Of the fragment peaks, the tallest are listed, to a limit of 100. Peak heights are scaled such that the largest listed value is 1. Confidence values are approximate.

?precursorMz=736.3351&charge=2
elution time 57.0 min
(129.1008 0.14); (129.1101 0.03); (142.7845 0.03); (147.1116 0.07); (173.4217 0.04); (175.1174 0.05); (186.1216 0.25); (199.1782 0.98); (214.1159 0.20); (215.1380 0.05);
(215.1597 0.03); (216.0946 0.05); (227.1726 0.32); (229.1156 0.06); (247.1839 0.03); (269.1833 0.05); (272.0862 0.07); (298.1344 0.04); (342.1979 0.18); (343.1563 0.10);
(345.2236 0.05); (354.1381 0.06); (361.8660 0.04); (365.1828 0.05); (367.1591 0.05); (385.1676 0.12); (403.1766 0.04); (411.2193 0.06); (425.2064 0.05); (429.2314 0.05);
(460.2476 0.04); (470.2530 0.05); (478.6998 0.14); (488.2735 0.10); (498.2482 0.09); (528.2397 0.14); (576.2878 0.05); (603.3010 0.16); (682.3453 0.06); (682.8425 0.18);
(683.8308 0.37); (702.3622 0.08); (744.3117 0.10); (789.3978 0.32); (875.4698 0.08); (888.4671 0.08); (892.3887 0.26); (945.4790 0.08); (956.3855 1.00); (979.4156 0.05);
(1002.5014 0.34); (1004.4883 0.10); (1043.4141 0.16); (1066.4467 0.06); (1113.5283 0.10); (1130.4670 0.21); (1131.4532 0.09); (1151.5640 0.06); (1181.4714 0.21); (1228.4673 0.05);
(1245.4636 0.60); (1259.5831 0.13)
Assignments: 956.3855: y8; 199.1782: a2; 1245.4636: y11; 227.1726: b2; 892.3887: y8-CH4SO; 1130.4670: y10; 342.1979: b3; 1043.4141: y9; 129.1008: y1-H2O; 528.2397: y4; 478.6998: y8(2+); 744.3117: y6; 498.2482: b5-H2O; 147.1116: y1; 411.2193: b4-H2O; 365.1828: y3; 429.2314: b4; 1228.4673: y11-NH3; 403.1766: IDSS internal
Candidates:
* LIDSSPDSEYM[Oxidation]AK [low]
* IIDSSPDSEYM[Oxidation]AK [low]
Mass alone cannot separate the I and L versions.

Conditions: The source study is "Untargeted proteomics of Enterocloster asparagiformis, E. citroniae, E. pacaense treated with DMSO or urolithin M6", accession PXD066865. Sample details: material: cell lysate; treatment: vehicle (DMSO); time: 4 h. The proteins were cleaved with trypsin. The mass spectrometer was Orbitrap Fusion.